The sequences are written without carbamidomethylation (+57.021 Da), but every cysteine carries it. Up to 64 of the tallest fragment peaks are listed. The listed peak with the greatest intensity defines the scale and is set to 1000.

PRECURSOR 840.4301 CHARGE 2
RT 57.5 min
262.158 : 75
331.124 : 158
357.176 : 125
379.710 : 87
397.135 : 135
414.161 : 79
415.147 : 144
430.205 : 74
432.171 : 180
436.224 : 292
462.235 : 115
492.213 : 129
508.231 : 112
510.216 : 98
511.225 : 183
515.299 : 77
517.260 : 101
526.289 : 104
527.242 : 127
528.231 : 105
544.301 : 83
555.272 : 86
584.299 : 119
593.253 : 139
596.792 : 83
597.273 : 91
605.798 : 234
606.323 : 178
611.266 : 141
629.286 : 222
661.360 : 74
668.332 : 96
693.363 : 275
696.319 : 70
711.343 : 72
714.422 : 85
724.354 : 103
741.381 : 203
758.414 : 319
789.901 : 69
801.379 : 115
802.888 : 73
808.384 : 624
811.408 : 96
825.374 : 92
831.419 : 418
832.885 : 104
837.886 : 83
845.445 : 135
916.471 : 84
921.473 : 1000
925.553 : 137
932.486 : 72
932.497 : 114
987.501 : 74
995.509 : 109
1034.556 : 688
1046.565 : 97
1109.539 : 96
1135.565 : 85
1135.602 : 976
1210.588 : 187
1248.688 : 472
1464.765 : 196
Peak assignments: b3 331.12, b4-H2O 414.16, b4-NH3 415.15, b4 432.17, y4 436.22, b5-H2O 527.24, b5-NH3 528.23, y6 606.32, b6-NH3 629.29, y7 693.36, b7-H2O 741.38, y15++ 789.90, y8 808.38, p-H2O++ 831.42, y9 921.47, b9 987.50, y10 1034.56, y11 1135.60, y12 1248.69, y14 1464.77
Likeliest peptide: TNN[Deamidated]TLTIIDSGIGMTK (medium, 65%); alternatively TN[Deamidated]NTLTIIDSGIGMTK (very low, 30%)
Too few site-determining ions to place the modification firmly.
Measured neutral mass: 1678.846 Da

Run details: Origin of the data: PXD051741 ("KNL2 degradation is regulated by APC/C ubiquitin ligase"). The specimen is from Arabidopsis thaliana. Sample conditions: extract: IgG bead affinity purification, in-gel tryptic digest. The digestion used trypsin. For these measurements the instrument was maXis.